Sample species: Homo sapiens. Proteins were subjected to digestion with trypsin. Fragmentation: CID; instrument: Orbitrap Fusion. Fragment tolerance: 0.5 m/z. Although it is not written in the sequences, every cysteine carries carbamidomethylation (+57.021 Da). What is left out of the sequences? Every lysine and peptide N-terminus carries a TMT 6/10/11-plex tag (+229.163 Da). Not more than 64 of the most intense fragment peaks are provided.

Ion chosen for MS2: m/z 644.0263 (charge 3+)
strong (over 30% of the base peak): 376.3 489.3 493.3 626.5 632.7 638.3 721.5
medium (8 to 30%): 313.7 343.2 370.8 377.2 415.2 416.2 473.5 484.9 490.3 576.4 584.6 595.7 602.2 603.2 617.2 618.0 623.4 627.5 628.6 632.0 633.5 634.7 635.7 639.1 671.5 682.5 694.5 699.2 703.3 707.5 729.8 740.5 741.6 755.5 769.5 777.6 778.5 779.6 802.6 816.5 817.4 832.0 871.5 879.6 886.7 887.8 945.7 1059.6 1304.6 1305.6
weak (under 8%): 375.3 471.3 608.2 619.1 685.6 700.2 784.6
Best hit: LQMTIENMNHLK
Assignment confidence: firm, 99%
Bond coverage: 10 of 11; Source protein: Mini-chromosome maintenance complex-binding protein (MCMBP, Q9BTE3); Taxon: Homo sapiens; Neutral mass: 1929.057 Da; Order not shown by the fragments: M3-T4
Annotated peaks: 313.7 y3(2+); 343.2 b1; 370.8 y4(2+); 376.3 y1; 377.2 y1+i; 471.3 b2; 473.5 b6(2+); 489.3 y2; 490.3 y2+i; 493.3 y6(2+); 595.7 b8(2+); 626.5 y3; 627.5 y3+i; 638.3 precursor-H2O(3+); 685.6 b4-H2O; 703.3 b4; 721.5 b10(2+); 740.5 y4; 741.6 y4+i; 816.5 b5; 871.5 y5; 945.7 b6; 1059.6 b7; 1304.6 b9